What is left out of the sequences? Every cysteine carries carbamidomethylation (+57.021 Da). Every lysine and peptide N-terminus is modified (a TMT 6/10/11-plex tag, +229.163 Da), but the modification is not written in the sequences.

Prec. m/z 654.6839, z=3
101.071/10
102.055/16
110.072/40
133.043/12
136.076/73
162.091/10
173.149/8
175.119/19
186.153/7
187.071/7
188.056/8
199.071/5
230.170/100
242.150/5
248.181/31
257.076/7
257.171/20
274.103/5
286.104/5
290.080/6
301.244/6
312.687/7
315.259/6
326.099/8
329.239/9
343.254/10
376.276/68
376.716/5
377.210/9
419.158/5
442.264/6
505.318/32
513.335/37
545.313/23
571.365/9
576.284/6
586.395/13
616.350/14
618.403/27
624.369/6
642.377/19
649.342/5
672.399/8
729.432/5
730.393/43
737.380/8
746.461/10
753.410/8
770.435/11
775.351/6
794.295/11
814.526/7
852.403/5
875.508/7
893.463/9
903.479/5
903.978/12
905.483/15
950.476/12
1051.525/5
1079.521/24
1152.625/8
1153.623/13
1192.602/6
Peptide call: VTDANYGELQEHK (99%)
Chemical formula: C80[13C]8H138N20[15N]2O28
Monoisotopic mass: 1961.0260 Da
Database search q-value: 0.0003
Precursor neutral mass: 1961.030 Da
Order not shown by the fragments: T2-D3
Matched peaks: immonium Q at 101.071, immonium E at 102.055, immonium H at 110.072, immonium Y at 136.076, int. DA at 187.071, tag ion at 230.170, int. LQ at 242.150, y2^2 at 257.171, a1 at 301.244, y3-H2O^2 at 312.687, b1 at 329.239, y1 at 376.276, y4-H2O^2 at 376.716, y4-NH3^2 at 377.210, y5^2 at 442.264, y2 at 513.335, b3 at 545.313, b4 at 616.350, y3-H2O at 624.369, y3 at 642.377, b5 at 730.393, y4-NH3 at 753.410, y4 at 770.435, b6 at 893.463, b7 at 950.476, a8 at 1051.525, b8 at 1079.521, b9 at 1192.602

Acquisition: Biological source: Canis lupus familiaris. Conditions of this sample: material: cerebrospinal fluid; multiplexed groups: intervertebral disc herniation and healthy control, with pooled internal standard. Digestion was done with trypsin. Spectra were acquired on Q Exactive Plus.